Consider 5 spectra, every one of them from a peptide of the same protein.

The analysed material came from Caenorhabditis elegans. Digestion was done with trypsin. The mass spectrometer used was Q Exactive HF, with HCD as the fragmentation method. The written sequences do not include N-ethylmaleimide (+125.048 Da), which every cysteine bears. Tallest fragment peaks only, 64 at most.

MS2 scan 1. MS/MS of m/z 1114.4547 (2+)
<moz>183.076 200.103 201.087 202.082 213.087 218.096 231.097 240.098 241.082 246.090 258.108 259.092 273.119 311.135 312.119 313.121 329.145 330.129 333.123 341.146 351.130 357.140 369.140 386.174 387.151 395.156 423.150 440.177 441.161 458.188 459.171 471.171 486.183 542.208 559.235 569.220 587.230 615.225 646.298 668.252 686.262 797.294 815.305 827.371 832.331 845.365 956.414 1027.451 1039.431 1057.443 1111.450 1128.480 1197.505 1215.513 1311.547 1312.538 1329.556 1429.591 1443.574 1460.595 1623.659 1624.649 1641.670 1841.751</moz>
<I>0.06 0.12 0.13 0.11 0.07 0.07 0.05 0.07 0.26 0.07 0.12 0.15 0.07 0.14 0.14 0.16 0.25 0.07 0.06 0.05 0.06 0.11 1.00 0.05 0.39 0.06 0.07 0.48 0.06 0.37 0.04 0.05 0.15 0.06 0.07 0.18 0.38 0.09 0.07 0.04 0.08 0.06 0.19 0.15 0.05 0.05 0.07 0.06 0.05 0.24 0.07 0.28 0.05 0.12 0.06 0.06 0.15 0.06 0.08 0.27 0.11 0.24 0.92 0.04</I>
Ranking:
#1 EEQAEPDGTDEAEK(gg)ASNMY [near certain, 99%]
Peak identities:
* 183.08 = int AE-18
* 200.10 = int QA
* 201.09 = int AE
* 202.08 = int SN
* 213.09 = int PD
* 218.10 = int NM-28
* 231.10 = a2
* 240.10 = int EQ-18
* 241.08 = b2-18
* 246.09 = int NM
* 258.11 = int EQ
* 259.09 = b2
* 273.12 = int ASN
* 311.14 = int EQA-18
* 312.12 = int EAE-18
* 313.12 = y2
* 329.15 = int EQA
* 330.13 = int EAE
* 333.12 = int SNM
* 369.14 = b3-18
* 387.15 = b3
* 440.18 = b4-18
* 441.16 = b4-17
* 458.19 = b4
* 486.18 = int PDGTD
* 559.24 = a5
* 569.22 = b5-18
* 587.23 = b5
* 615.23 = int PDGTDE
* 827.37 = y6
* 956.41 = y7
* 1027.45 = y8
* 1429.59 = y12
* 1623.66 = y14-18
* 1624.65 = y14-17
* 1641.67 = y14
* 1841.75 = y16

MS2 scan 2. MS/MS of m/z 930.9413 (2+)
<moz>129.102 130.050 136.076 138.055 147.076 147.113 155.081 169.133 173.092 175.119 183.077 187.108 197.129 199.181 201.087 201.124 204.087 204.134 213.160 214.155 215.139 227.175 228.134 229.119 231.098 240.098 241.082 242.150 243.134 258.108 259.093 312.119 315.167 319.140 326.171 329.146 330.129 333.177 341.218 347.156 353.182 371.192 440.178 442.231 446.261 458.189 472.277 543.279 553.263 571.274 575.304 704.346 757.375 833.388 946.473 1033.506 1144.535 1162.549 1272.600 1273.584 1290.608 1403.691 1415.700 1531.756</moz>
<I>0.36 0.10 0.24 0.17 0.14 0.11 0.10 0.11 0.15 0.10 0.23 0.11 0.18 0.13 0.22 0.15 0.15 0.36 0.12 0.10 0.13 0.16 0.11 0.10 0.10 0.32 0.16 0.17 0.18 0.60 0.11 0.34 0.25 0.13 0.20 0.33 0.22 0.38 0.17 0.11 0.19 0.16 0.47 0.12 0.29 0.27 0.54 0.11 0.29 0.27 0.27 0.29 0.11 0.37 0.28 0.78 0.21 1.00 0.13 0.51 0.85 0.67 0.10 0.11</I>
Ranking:
#1 EAEQLQESLEEEIEGK [near certain, 99%]
Peak identities:
* 129.10 = y1-18
* 147.11 = y1
* 173.09 = a2
* 183.08 = b2-18
* 187.11 = y2-17
* 201.09 = b2
* 201.12 = int SL
* 204.13 = y2
* 214.16 = int QL-28
* 215.14 = int LE-28
* 231.10 = int EE-28
* 240.10 = int EQ-18
* 241.08 = int EE-18
* 242.15 = int QL
* 243.13 = int LE
* 258.11 = int EQ
* 259.09 = int EE
* 312.12 = b3-18
* 315.17 = y3-18
* 329.15 = int AEQ
* 330.13 = b3
* 333.18 = y3
* 353.18 = int EQL-18
* 371.19 = int EQL
* 440.18 = b4-18
* 442.23 = int AEQL
* 446.26 = y4
* 458.19 = b4
* 543.28 = a5
* 553.26 = b5-18
* 571.27 = b5
* 575.30 = y5
* 704.35 = y6
* 757.38 = y13-18^2+
* 833.39 = y7
* 946.47 = y8
* 1033.51 = y9
* 1144.54 = y10-18
* 1162.55 = y10
* 1272.60 = y11-18
* 1273.58 = y11-17
* 1290.61 = y11
* 1403.69 = y12
* 1531.76 = y13

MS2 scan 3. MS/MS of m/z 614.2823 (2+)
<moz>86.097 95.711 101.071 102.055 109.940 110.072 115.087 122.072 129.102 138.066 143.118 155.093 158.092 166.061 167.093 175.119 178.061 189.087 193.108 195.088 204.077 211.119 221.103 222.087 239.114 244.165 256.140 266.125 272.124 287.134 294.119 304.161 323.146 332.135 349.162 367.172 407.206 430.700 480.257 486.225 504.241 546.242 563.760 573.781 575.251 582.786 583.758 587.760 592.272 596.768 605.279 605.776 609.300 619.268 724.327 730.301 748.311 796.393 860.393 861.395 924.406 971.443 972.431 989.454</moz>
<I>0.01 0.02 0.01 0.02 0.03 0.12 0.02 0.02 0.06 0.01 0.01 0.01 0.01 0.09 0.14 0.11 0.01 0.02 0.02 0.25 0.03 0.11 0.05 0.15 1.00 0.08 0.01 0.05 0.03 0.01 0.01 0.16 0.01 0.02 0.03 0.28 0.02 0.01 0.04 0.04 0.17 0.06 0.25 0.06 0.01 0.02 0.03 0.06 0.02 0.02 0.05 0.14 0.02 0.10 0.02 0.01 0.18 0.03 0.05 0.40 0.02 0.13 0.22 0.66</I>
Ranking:
#1 THQLEDAEER [near certain, 99%]
Peak identities:
* 86.10 = imm(L/I)
* 101.07 = imm(Q)
* 102.06 = imm(E)
* 110.07 = imm(H)
* 158.09 = y1-17
* 175.12 = y1
* 211.12 = a2
* 221.10 = b2-18
* 239.11 = b2
* 266.13 = int HQ
* 287.13 = y2-17
* 304.16 = y2
* 349.16 = b3-18
* 367.17 = b3
* 480.26 = b4
* 504.24 = y4
* 563.76 = y9^2+
* 592.27 = b5-17
* 605.28 = precursor-18^2+
* 605.78 = precursor-17^2+
* 609.30 = b5
* 619.27 = y5
* 724.33 = b6
* 730.30 = y6-18
* 748.31 = y6
* 861.40 = y7
* 924.41 = b8
* 971.44 = y8-18
* 972.43 = y8-17
* 989.45 = y8

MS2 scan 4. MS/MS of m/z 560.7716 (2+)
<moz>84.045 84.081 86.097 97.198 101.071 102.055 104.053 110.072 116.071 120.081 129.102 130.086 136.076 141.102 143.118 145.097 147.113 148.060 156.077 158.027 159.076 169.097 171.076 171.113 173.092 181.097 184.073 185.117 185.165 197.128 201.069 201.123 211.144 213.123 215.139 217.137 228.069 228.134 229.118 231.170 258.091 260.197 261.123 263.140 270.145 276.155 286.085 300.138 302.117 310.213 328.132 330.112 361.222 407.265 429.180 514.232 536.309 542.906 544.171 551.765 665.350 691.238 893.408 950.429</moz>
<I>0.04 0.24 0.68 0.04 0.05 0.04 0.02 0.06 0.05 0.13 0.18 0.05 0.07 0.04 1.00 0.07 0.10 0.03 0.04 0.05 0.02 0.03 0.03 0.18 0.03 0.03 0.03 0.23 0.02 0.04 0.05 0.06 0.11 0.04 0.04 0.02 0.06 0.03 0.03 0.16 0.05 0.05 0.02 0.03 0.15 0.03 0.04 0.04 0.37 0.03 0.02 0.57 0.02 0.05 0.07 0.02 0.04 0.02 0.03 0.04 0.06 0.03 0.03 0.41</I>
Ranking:
#1 GIGCEEFLK [near certain, 99%]
Peak identities:
* 84.05 = imm(E-18)
* 84.08 = imm(K-17)
* 86.10 = imm(L/I)
* 102.06 = imm(E)
* 120.08 = imm(F)
* 129.10 = y1-18
* 130.09 = y1-17
* 143.12 = a2
* 147.11 = y1
* 171.11 = b2
* 228.13 = b3
* 258.09 = int GC-28
* 260.20 = y2
* 286.09 = int GC
* 407.27 = y3
* 536.31 = y4
* 544.17 = int GCEE
* 551.77 = precursor-18^2+
* 665.35 = y5
* 893.41 = y6
* 950.43 = y7

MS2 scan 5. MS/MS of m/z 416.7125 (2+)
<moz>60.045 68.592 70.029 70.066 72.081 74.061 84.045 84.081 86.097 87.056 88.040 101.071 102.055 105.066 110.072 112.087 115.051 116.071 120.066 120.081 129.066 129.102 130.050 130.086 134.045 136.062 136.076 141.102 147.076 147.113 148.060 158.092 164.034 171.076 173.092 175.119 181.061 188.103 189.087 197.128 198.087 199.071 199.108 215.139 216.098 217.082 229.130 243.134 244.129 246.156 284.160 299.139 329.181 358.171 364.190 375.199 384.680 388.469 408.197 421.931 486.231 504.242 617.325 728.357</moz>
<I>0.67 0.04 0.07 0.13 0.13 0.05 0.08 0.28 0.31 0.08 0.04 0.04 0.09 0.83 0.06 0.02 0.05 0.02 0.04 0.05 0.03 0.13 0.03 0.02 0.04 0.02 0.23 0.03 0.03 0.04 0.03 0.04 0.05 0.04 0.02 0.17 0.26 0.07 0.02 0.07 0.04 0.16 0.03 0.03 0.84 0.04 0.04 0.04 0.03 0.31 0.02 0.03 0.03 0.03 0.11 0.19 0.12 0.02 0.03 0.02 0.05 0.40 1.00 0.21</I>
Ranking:
#1 SQLEEAR [near certain, 99%]
Peak identities:
* 60.05 = a1
* 84.05 = imm(E-18)
* 86.10 = imm(L/I)
* 101.07 = imm(Q)
* 102.06 = imm(E)
* 112.09 = imm(R-17)
* 158.09 = y1-17
* 175.12 = y1
* 188.10 = a2
* 198.09 = b2-18
* 199.07 = b2-17
* 215.14 = int LE-28
* 216.10 = b2
* 229.13 = y2-17
* 243.13 = int LE
* 246.16 = y2
* 329.18 = b3
* 358.17 = y3-17
* 364.19 = y6-18^2+
* 375.20 = y3
* 408.20 = precursor-17^2+
* 486.23 = y4-18
* 504.24 = y4
* 617.33 = y5
* 728.36 = y6-17

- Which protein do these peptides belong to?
  Myosin-4 (unc-54, P02566).